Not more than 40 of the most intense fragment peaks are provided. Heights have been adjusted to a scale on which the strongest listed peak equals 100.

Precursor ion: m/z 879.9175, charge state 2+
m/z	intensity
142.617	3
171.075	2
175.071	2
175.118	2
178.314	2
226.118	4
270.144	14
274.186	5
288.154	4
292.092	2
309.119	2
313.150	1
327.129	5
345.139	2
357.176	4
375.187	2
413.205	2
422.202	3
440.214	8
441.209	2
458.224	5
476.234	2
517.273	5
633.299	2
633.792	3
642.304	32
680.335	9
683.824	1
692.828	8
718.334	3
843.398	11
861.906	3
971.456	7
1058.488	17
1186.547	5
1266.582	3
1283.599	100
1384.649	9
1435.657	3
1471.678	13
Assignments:
- 175.071: b2
- 175.118: y1
- 226.118: PQ internal
- 270.144: b3-H2O
- 274.186: y2
- 288.154: b3
- 313.150: PQS internal
- 357.176: b4-H2O
- 375.187: b4
- 441.209: PQSQ internal
- 458.224: b5-H2O
- 476.234: b5
- 517.273: y5
- 633.299: y11-H2O++
- 633.792: y11-NH3++
- 642.304: y11++
- 680.335: y6
- 683.824: y12-H2O++
- 692.828: y12++
- 843.398: y7
- 971.456: y8
- 1058.488: y9
- 1186.547: y10
- 1266.582: y11-NH3
- 1283.599: y11
- 1384.649: y12
- 1471.678: y13
Peptide matches:
  SSISTPQSQYYGGEVR (firm)
Modifications: none
Matched intensity: 87%
Specificity: one end was not made by the enzyme

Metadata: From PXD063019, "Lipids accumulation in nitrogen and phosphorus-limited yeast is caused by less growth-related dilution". The study's record names Yarrowia lipolytica and Rhodotorula toruloides. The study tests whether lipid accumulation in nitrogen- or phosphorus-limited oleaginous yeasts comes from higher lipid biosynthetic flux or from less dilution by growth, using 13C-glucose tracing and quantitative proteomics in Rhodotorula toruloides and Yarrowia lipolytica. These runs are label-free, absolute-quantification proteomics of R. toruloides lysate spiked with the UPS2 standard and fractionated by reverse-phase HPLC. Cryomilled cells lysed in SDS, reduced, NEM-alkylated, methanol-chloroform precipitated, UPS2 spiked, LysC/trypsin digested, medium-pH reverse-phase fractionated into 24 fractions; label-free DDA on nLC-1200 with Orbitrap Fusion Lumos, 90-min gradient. Conditions of this sample: strain: IFO0880; material: cells; method: label-free data-dependent acquisition, Orbitrap Fusion Lumos. Protein cleavage by trypsin. Fragmentation method: HCD.